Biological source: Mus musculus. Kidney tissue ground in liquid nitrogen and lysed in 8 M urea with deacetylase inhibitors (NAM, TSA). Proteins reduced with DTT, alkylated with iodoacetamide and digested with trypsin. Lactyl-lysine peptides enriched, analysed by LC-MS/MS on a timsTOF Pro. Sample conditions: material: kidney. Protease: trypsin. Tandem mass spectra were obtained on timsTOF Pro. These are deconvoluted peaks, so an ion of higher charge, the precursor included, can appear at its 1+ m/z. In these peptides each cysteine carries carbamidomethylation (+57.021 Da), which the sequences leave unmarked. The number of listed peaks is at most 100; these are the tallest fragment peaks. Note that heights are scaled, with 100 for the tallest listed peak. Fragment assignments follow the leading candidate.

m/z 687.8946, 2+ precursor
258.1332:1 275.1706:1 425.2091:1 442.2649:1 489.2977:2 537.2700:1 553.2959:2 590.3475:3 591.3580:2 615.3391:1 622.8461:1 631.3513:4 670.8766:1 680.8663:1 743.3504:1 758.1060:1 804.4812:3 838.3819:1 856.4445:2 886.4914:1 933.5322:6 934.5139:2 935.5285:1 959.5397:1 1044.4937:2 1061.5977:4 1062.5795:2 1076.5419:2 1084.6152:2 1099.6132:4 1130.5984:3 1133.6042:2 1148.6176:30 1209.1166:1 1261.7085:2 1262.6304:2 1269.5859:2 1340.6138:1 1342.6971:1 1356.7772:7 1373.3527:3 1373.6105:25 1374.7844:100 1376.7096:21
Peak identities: prec (1374.78) | y9 (1148.62) | y7 (933.53) | y8 (1061.60) | y10++ (631.35) | y5 (590.35) | y9-H2O (1130.60) | y6 (804.48) | y10 (1261.71) | b5-H2O (553.30) | y4 (489.30) | y2 (275.17) | b4 (442.26) | y10-NH3++ (622.85) | b7 (886.49)
Top hit: ILSQEK(+86.04)TTLQK (confidence 0.90)
Modifications: hydroxyisobutyrylation on K6; Elemental formula: C60H107N15O21; Theoretical neutral mass: 1373.7766 Da; Precursor error: -1.4 ppm; Bond coverage: 8 of 10; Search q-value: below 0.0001; Protein match: Calcium-independent phospholipase A2-gamma (Pnpla8, Q8K1N1); Protein's organism: Mus musculus; Precursor neutral mass: 1373.775 Da